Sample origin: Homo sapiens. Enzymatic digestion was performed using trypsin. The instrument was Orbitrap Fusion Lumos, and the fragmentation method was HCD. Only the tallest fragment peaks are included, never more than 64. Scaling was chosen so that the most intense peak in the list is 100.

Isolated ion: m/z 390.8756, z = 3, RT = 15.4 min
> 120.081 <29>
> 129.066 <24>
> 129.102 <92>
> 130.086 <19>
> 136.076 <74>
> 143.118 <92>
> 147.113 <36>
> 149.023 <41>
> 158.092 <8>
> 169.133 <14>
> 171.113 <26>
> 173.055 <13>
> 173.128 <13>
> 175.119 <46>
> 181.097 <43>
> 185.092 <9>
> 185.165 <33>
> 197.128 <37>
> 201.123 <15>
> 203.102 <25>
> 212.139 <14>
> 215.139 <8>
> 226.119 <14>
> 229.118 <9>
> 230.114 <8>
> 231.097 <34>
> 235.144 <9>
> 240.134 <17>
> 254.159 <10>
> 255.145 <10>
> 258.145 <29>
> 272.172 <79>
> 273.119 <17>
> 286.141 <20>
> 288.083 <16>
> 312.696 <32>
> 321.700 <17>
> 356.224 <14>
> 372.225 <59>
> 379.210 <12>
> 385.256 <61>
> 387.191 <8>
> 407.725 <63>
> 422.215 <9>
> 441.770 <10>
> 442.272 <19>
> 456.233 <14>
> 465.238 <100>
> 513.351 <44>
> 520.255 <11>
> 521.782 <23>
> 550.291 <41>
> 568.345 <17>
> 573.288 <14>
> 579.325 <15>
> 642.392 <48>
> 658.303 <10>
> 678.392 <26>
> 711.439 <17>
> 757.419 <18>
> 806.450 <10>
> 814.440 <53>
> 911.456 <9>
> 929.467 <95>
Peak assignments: 175.119 y1, 272.172 y2, 385.256 y3, 513.351 y4, 642.392 y5, 321.700 y5²⁺, 757.419 y6, 379.210 y6²⁺, 814.440 y7, 407.725 y7²⁺, 929.467 y8, 465.238 y8²⁺, 521.782 y9²⁺, 550.291 y10²⁺, 129.066 b2, 158.092 y1-NH3, 254.159 y2-H2O, 255.145 y2-NH3, 312.696 y5-H2O²⁺, 911.456 y8-H2O, 456.233 y8-H2O²⁺, 143.118 internal GL-CO, 171.113 internal GL, 173.055 internal DG, 201.123 internal LD-CO, 229.118 internal LD, 240.134 internal EK-H2O, 258.145 internal EK, 286.141 internal GLD, 288.083 internal DGD
Call: AGLDGDEKLPR
Estimated confidence: 99%
Close rivals: none
Elemental formula: C49H83N15O18
Calculated mass: 1169.6041 Da
From protein: Killer cell lectin-like receptor subfamily G member 2 (KLRG2, A4D1S0)
Position in protein: 237-247
Observed mass: 1169.605 Da